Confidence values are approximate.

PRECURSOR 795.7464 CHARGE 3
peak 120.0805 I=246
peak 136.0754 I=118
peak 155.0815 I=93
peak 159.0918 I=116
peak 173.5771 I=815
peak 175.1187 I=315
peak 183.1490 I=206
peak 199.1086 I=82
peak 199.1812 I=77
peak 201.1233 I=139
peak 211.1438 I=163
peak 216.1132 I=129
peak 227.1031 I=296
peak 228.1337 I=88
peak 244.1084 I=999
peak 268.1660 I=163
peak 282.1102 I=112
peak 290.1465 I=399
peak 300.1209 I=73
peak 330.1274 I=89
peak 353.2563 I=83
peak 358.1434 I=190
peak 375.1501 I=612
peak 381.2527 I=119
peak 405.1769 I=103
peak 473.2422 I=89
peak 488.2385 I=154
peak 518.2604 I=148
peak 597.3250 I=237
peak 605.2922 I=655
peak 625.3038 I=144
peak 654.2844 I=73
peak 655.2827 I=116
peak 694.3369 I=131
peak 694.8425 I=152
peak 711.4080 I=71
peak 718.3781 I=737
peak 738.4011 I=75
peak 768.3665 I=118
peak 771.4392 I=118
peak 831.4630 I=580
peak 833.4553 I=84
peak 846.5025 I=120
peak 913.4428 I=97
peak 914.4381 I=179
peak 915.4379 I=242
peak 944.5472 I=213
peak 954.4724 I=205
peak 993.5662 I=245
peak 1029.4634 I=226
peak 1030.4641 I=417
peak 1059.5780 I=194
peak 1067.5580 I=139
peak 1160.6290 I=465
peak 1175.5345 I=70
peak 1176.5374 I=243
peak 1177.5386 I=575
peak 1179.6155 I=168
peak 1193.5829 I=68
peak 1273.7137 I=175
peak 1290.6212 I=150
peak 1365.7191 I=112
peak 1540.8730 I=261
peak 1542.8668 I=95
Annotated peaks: 175.1187 (y1), 290.1465 (y2), 405.1769 (y3), 518.2604 (y4), 605.2922 (y5), 718.3781 (y6), 831.4630 (y7), 944.5472 (y8), 1059.5780 (y9), 1160.6290 (y10), 1273.7137 (y11), 1540.8730 (y14), 244.1084 (b2), 375.1501 (b3), 488.2385 (b4), 216.1132 (a2), 155.0815 (internal-PG), 183.1490 (internal-LP-CO), 199.1086 (internal-PE-CO), 201.1233 (internal-LS), 211.1438 (internal-LP), 227.1031 (internal-PE), 268.1660 (internal-PGL), 358.1434 (internal-PEM), 381.2527 (internal-PGLI), 597.3250 (internal-PGLITD), 625.3038 (internal-PEMPGL), 159.0918 (immonium W)
Ranking:
  GWMLPEMPGLITDILLSLDDR [0.99]
Bonds covered: 15 of 20; Neutral mass: 2384.217 Da; Order not shown by the fragments: G1-W2, P5-M7, P8-L10

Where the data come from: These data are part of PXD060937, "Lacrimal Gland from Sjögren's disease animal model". Origin (species): Mus musculus. Digest: trypsin. For these measurements the instrument was Orbitrap Fusion ETD and fragmentation was done by HCD.